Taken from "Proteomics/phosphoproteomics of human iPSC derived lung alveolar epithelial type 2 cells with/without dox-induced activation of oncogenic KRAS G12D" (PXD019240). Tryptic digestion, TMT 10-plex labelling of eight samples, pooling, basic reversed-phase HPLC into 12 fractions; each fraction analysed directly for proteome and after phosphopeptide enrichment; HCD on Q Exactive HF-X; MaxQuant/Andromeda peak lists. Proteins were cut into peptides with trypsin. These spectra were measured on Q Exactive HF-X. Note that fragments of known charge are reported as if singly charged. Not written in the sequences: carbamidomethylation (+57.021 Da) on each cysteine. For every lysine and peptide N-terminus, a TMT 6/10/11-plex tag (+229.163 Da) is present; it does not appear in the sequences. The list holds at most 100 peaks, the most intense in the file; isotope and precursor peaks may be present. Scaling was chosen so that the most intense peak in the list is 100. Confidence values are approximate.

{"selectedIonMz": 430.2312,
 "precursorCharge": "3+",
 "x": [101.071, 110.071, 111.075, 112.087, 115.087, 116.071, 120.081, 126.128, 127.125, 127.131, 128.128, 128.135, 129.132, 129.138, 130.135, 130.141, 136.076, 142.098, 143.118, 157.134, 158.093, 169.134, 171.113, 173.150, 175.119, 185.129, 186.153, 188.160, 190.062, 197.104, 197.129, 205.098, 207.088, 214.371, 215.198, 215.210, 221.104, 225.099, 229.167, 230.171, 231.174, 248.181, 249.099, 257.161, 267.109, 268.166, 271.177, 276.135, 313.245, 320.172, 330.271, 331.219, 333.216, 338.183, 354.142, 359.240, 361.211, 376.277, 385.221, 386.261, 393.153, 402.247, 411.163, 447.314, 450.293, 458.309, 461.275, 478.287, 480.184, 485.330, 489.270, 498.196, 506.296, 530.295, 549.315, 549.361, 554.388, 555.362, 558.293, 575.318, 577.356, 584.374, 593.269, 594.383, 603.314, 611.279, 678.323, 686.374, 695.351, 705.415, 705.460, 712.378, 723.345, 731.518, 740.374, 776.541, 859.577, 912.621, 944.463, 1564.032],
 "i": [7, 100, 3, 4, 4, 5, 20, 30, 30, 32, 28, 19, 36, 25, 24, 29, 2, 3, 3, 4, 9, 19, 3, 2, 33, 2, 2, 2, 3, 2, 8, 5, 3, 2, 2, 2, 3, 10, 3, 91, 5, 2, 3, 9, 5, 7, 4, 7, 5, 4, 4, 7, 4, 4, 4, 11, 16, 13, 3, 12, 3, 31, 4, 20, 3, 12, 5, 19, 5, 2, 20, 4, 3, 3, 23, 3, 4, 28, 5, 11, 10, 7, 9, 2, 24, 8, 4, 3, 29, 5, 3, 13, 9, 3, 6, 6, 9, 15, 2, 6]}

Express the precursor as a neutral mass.
The calculation (m/z − 1.00728) × 3 returns 1287.672 Da.

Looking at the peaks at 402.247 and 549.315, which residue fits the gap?
For a gap of 147.068, the match is phenylalanine (F), with residue mass 147.068.

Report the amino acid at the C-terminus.
Arginine (R)

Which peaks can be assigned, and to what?
110.071 -> immonium H, 230.171 -> cleaved tag, 129.132 -> tag reporter, 175.119 -> y1, 127.131 -> tag reporter, 402.247 -> y4, 126.128 -> tag reporter, 127.125 -> tag reporter, 130.141 -> tag reporter, 128.128 -> tag reporter, 129.138 -> tag reporter, 130.135 -> tag reporter, 603.314 -> b3, 549.315 -> y5, 489.270 -> b2, 120.081 -> immonium F, 128.135 -> tag reporter, 361.211 -> b1, 712.378 -> a4, 575.318 -> a3, 257.161 -> y2-NH3, 158.093 -> y1-NH3, 723.345 -> b4-NH3, 101.071 -> immonium Q, 276.135 -> int. FGA, 740.374 -> b4, 231.174 -> cleaved tag isotope, 461.275 -> a2, 112.087 -> immonium R-NH3, 333.216 -> a1, 111.075 -> immonium H isotope, 686.374 -> y6, 385.221 -> y4-NH3, 944.463 -> b6

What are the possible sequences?
MQNHFGAVR
Conf.: firm

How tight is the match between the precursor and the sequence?
Calc. m/z 430.2309, error +0.7 ppm.

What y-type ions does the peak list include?
y1, y4, y5 and y6.